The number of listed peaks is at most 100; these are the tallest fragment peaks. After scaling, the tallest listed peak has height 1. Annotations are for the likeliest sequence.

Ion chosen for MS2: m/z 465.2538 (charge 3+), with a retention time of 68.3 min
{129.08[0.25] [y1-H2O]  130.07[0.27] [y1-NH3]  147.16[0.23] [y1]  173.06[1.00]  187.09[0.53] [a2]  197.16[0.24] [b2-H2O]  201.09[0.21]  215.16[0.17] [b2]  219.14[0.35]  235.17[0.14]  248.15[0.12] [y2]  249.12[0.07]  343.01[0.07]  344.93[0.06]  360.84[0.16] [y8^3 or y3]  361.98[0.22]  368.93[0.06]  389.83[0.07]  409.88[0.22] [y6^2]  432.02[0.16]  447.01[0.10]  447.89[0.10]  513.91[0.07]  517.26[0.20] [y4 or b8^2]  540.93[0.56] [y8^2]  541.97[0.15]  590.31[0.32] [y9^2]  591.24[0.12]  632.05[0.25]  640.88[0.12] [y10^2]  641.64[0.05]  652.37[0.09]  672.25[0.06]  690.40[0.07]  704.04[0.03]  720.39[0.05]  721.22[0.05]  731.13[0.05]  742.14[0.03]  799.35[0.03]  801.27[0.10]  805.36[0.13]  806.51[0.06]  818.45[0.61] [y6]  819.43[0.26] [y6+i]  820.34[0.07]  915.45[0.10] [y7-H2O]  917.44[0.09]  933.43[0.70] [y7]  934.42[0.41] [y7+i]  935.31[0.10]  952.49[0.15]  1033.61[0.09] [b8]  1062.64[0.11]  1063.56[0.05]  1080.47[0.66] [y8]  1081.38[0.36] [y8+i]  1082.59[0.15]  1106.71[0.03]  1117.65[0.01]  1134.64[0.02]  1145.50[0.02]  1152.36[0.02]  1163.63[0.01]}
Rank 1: LTVFDWDRLTK
Est. probability: 0.99
Chemical formula: C65H100N16O18; Calculated monoisotopic mass: 1392.7402 Da; Explained intensity: 58%

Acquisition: The origin of the sample is Xenopus laevis. The sample: material: egg extract; extract: biotinylated H3.3 N-terminal tail peptide pull-down, streptavidin beads. Proteins were proteolysed with trypsin. The mass spectrometer used was Orbitrap Fusion, with HCD as the fragmentation method. Low-resolution MS/MS; allow 0.5 m/z on fragment masses.